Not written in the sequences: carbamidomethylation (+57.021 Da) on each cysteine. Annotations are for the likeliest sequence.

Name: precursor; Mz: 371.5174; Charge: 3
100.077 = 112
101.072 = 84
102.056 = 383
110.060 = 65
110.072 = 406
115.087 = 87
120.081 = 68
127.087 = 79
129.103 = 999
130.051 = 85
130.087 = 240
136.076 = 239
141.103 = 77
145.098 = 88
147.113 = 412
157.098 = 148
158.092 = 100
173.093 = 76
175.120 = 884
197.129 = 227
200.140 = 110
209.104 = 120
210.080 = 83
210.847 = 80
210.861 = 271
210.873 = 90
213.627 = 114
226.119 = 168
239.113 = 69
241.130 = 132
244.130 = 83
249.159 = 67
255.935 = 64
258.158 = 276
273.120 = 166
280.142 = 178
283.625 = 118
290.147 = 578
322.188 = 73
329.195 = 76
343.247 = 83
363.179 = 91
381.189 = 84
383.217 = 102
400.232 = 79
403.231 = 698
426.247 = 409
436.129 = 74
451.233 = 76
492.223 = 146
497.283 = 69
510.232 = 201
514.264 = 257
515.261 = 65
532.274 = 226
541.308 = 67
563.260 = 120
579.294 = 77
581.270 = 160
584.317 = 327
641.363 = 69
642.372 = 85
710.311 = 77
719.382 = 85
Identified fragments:
175.120: y1
290.147: y2
403.231: y3
532.274: y4
280.142: b3
381.189: b4
510.232: b5
581.270: b6
710.311: b7
158.092: y1-NH3
273.120: y2-NH3
514.264: y4-H2O
363.179: b4-H2O
492.223: b5-H2O
563.260: b6-H2O
115.087: a2
102.056: immonium E
110.072: immonium H
Shortlist:
1. AAHTEAEIDR [near certain, 99%]
PTMs: none
Precursor error: +4.1 ppm
Share of listed intensity explained: 42%
Bonds covered: 7 of 9
Source protein: 2-amino-3-ketobutyrate coenzyme A ligase, mitochondrial (Gcat, Q9VTN9)
Residues: 392-401
Specificity: one end was not made by the enzyme

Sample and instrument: Organism: Drosophila melanogaster. Proteins were cut into peptides with trypsin. Fragmentation = HCD.